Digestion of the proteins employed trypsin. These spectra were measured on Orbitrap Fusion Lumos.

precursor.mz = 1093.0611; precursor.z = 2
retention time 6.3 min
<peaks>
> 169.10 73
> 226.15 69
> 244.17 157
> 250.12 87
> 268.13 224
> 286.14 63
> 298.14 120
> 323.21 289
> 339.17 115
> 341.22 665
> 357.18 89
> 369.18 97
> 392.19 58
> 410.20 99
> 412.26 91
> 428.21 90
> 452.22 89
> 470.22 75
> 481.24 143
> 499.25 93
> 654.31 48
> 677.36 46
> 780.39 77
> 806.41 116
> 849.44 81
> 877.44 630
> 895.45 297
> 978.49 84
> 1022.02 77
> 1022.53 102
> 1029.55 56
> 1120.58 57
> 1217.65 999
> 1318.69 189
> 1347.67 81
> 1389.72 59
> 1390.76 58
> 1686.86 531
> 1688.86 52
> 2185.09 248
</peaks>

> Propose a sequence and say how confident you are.
  AAPSTAPAEATPPKPGEAEAPPK (99%)

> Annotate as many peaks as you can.
169.10 -> internal AP | 226.15 -> y2-H2O | 244.17 -> y2 | 268.13 -> internal PST-H2O | 286.14 -> internal PST | 298.14 -> internal PAE | 323.21 -> y3-H2O | 341.22 -> y3 | 357.18 -> internal APST | 369.18 -> internal APAE | 410.20 -> b5-H2O | 412.26 -> y4 | 428.21 -> b5 | 470.22 -> internal PAEAT | 481.24 -> b6-H2O | 499.25 -> b6 | 780.39 -> y8-H2O | 877.44 -> y9-H2O | 895.45 -> y9 | 1022.02 -> y21²⁺ | 1217.65 -> y12 | 1318.69 -> y13 | 1389.72 -> y14 | 1686.86 -> y17

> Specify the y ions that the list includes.
y2, y3, y4, y9, y12, y13, y14, y17 and y21.